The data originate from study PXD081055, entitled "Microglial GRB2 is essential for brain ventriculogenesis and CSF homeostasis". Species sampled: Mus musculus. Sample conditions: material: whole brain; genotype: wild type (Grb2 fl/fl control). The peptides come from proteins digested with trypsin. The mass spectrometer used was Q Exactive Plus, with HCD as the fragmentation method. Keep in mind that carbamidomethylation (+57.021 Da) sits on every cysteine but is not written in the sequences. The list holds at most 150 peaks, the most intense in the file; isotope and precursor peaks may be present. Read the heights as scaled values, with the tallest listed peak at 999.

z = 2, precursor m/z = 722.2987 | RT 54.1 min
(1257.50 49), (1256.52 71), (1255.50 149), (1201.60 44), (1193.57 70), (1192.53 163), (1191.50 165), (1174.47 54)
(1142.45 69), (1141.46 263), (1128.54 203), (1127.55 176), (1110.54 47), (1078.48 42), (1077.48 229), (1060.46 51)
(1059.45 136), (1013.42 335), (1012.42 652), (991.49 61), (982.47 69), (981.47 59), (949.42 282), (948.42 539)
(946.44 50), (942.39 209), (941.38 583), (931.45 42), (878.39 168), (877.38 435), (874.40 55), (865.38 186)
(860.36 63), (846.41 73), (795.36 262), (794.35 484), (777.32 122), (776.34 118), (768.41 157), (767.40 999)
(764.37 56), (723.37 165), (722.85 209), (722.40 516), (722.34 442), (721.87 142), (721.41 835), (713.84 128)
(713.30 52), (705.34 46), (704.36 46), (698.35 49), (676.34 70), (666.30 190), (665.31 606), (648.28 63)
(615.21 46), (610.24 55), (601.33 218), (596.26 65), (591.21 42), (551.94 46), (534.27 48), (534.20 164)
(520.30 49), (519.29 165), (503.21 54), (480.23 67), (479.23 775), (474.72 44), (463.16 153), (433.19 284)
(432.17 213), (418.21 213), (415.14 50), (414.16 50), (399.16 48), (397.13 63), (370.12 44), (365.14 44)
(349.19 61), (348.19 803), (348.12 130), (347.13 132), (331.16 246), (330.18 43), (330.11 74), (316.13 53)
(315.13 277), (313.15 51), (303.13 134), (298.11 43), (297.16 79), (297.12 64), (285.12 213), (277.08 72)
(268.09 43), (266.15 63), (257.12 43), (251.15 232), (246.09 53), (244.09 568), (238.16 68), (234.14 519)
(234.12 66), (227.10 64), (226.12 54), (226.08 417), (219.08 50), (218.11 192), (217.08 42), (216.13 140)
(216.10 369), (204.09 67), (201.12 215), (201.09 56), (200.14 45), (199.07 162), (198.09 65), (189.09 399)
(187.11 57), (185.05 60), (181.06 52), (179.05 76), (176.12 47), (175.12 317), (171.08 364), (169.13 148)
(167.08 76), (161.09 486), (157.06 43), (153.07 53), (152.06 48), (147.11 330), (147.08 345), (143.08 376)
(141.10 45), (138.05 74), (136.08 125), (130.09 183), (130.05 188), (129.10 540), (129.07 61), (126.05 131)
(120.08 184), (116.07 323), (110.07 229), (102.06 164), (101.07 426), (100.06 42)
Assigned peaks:
- y1, 147.11
- y2, 234.14
- y3, 348.19
- y4, 479.23
- y5, 665.31
- y6, 794.35
- y7, 941.38
- y8, 1012.42
- y9, 1141.46
- y10, 1255.50
- b2, 189.09
- b3, 303.13
- b4, 432.17
- b5, 503.21
- y1-H2O, 129.10
- y1-NH3, 130.09
- y2-H2O, 216.13
- y3-H2O, 330.18
- y3-NH3, 331.16
- y5-NH3, 648.28
- y6-H2O, 776.34
- y6-NH3, 777.32
- y7-CH4SO, 877.38
- y8-CH4SO, 948.42
- b2-H2O, 171.08
- b3-H2O, 285.12
- b4-H2O, 414.16
- b4-NH3, 415.14
- a2, 161.09
- int NEA-H2O, 297.12
- int NEA, 315.13
- int EAM[Oxidation]-H2O, 330.11
- int EAM[Oxidation], 348.12
- int M[Oxidation]EW, 463.16
- int AM[Oxidation]EW, 534.20
- imm E, 102.06
- int NEA iso1, 316.13
- y3 iso1, 349.19
- y4 iso1, 480.23
- y5 iso1, 666.30
- y7-CH4SO iso1, 878.39
- y7 iso1, 942.39
- y8-CH4SO iso1, 949.42
- y8 iso1, 1013.42
- y10 iso1, 1256.52
Match: STNEAM[Oxidation]EWMNSK (firm, 99%)
Modifications: oxidation on M6 | Molecular formula: C58H90N16O23S2 | Theoretical neutral mass: 1442.5806 Da | Matched intensity: 45% | Cleavages seen: 10 of 11 | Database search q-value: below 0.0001 | Species: Mus musculus | Order not fixed by the main ion series: S1-T2